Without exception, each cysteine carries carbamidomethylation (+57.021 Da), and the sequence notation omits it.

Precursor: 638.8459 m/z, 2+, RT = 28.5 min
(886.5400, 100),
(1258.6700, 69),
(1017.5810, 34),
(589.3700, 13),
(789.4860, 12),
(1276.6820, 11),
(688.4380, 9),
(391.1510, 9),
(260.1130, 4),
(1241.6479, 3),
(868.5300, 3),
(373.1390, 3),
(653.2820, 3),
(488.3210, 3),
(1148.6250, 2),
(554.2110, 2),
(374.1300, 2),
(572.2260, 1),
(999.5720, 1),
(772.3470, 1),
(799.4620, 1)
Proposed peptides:
- QMMPTVTTVIR (0.99)
Formula: C54H97N15O16S2
Precursor error: +7.3 ppm
Matched intensity: 71%
Cleavages seen: 7 of 10
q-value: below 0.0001
Measured neutral mass: 1275.677 Da
Residues the ladder does not order: T8-R11
Peak labels: {"b3-H2O": 373.1390, "b3": 391.1510, "y4": 488.3210, "b5-NH3": 572.2260, "y5": 589.3700, "y6": 688.4380, "b7-NH3": 772.3470, "y7": 789.4860, "y8-H2O": 868.5300, "y8": 886.5400, "y9-H2O": 999.5720, "y9": 1017.5810, "y10": 1148.6250, "precursor": 1276.6820}

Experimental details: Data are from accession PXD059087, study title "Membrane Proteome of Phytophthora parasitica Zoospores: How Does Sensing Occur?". The biological material was derived from Phytophthora nicotianae. Conditions of this sample: material: zoospore flagella membrane fraction; time: zoospore stage; medium: V8 liquid medium, then 2% water agar for 7 days, zoospores released in water; extract: membrane-enriched (Mem-PER), SDS-PAGE gel band in-gel tryptic digest. Digestion of the proteins employed trypsin. The instrument in this experiment was timsTOF Pro.